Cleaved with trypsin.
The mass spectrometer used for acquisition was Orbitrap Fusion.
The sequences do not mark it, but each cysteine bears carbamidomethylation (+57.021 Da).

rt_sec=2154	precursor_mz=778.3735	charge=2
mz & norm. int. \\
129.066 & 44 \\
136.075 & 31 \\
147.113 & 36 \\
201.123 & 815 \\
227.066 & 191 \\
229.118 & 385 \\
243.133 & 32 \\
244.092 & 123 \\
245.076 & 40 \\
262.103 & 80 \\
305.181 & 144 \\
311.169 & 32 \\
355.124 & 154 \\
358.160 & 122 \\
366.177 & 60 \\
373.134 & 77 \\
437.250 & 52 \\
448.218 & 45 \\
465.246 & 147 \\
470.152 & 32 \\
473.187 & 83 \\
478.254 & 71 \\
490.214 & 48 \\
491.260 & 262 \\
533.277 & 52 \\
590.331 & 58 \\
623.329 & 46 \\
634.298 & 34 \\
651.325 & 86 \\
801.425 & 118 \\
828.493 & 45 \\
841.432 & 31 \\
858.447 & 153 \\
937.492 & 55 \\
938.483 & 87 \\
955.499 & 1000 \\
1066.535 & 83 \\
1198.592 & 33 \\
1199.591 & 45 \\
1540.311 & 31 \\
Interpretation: DIEDQPGPNVWGTK, 99%
Mods: none
Calculated mass: 1554.7314 Da
Share of listed intensity explained: 88%
Cleavages seen: 10 of 13
Observed mass: 1554.732 Da
Peaks accounted for: 955.499 y9 | 201.123 a2 | 229.118 b2 | 491.260 y4 | 227.066 internal ED-H2O | 355.124 internal EDQ-H2O | 858.447 y8 | 465.246 internal PGPNV | 305.181 y3 | 244.092 internal DQ | 358.160 b3 | 801.425 y7 | 651.325 internal PGPNVW | 1066.535 y10-NH3 | 473.187 b4 | 373.134 internal EDQ | 478.254 y9++ | 366.177 internal PGPN | 590.331 y5 | 937.492 y9-H2O | 533.277 y10-H2O++ | 1199.591 y11 M+1 | 245.076 internal ED | 147.113 y1 | 1198.592 y11 | 311.169 internal PNV | 243.133 internal IE